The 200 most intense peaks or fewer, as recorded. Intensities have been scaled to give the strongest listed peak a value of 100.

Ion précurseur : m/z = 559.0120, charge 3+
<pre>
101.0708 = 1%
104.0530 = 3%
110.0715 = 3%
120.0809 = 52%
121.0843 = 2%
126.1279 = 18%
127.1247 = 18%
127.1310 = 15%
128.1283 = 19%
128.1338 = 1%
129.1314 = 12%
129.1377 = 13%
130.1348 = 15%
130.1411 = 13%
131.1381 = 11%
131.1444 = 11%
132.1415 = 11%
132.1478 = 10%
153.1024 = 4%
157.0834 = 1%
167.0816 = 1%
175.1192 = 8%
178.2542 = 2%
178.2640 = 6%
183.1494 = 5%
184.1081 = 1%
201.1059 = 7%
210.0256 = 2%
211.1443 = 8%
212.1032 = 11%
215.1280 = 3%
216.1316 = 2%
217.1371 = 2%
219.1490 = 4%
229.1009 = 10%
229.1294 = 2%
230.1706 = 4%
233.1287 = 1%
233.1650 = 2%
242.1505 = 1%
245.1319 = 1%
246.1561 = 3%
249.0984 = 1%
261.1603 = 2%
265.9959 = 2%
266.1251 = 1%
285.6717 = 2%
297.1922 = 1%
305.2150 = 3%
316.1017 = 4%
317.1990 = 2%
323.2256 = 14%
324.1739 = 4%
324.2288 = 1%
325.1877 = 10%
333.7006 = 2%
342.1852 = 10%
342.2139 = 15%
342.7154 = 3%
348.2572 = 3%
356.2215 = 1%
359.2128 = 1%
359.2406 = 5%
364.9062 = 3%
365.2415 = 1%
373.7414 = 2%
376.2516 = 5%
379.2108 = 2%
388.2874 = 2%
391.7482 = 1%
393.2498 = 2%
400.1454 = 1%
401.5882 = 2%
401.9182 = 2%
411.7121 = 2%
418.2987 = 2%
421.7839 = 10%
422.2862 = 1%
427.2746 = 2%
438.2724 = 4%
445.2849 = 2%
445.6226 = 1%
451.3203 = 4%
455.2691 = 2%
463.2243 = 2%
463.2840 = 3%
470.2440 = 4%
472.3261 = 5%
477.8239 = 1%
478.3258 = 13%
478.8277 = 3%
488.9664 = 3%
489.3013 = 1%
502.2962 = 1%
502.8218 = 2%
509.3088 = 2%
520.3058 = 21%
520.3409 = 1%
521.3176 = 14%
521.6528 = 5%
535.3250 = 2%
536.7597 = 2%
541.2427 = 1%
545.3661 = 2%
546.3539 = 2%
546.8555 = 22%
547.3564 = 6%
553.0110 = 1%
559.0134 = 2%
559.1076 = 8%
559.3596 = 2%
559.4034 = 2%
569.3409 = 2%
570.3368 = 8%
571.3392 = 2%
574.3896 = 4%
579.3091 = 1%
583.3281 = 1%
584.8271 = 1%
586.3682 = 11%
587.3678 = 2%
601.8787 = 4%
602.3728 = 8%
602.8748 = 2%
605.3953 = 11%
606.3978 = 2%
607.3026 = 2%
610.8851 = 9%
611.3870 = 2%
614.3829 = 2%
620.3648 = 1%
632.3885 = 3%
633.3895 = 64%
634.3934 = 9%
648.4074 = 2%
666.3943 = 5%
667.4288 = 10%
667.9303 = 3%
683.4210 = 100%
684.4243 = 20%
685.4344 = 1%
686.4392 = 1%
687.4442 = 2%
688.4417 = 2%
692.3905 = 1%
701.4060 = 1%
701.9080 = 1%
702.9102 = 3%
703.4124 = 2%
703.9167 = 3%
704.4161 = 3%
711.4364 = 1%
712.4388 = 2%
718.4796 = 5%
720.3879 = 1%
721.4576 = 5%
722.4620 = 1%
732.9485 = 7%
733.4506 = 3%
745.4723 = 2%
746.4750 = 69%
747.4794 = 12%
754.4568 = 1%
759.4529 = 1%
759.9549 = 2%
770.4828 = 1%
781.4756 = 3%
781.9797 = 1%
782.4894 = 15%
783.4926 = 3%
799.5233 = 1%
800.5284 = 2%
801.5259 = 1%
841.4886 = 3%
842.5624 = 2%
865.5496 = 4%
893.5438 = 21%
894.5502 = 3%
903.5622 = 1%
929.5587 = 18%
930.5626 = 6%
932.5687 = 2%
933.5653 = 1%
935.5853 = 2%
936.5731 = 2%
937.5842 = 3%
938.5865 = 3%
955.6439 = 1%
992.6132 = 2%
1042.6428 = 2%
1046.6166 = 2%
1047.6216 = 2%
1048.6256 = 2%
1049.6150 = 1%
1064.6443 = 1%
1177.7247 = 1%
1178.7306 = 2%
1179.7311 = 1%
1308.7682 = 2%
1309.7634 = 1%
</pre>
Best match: (tmtpro)-ASGLLFVPNILAR [0.99]
Mods: a TMTpro tag on the N-terminus
Calculated monoisotopic mass: 1674.0153 Da
Share of listed intensity explained: 64%
Backbone bonds with an ion: 12 of 12
Protein match: Endonuclease G, mitochondrial (Endog, O08600)
Position in protein: 270-282
Peaks accounted for: 120.0809: immonium F, 121.0843: immonium F+i, 126.1279: reporter ion, 127.1247: reporter ion, 127.1310: reporter ion, 128.1283: reporter ion, 128.1338: reporter ion, 129.1314: reporter ion, 129.1377: reporter ion, 130.1348: reporter ion, 130.1411: reporter ion, 131.1381: reporter ion, 131.1444: reporter ion, 132.1415: reporter ion, 132.1478: reporter ion, 175.1192: y1, 184.1081: internal-PN-CO, 212.1032: internal-PN, 229.1294: y2-NH3, 233.1650: internal-LF-CO, 246.1561: y2, 261.1603: internal-LF, 305.2150: tag ion, 325.1877: internal-PNI, 333.7006: y6-NH3(2+), 342.2139: y6(2+), 342.7154: y6(2+)+i, 348.2572: a1, 359.2406: y3, 376.2516: b1, 391.7482: y7(2+), 438.2724: internal-PNIL, 463.2840: b2, 472.3261: y4, 502.2962: b3-H2O, 509.3088: internal-PNILA, 520.3058: b3, 553.0110: parent-H2O(3+), 559.0134: parent(3+), 569.3409: y5-NH3, 586.3682: y5, 587.3678: y5+i, 605.3953: a4, 606.3978: a4+i, 633.3895: b4, 634.3934: b4+i, 666.3943: y6-NH3, 683.4210: y6, 684.4243: y6+i, 718.4796: a5, 746.4750: b5, 747.4794: b5+i, 782.4894: y7, 783.4926: y7+i, 865.5496: a6, 893.5438: b6, 894.5502: b6+i, 929.5587: y8, 930.5626: y8+i, 992.6132: b7, 1042.6428: y9

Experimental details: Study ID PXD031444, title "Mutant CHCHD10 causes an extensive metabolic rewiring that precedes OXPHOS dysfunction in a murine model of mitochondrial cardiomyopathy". The material is from Mus musculus. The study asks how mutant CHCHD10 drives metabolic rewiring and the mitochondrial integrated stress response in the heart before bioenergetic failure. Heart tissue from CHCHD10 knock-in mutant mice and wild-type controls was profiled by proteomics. Sample details: material: heart. Enzyme: trypsin. The measurements used Orbitrap Fusion Lumos as the mass spectrometer and HCD for fragmentation.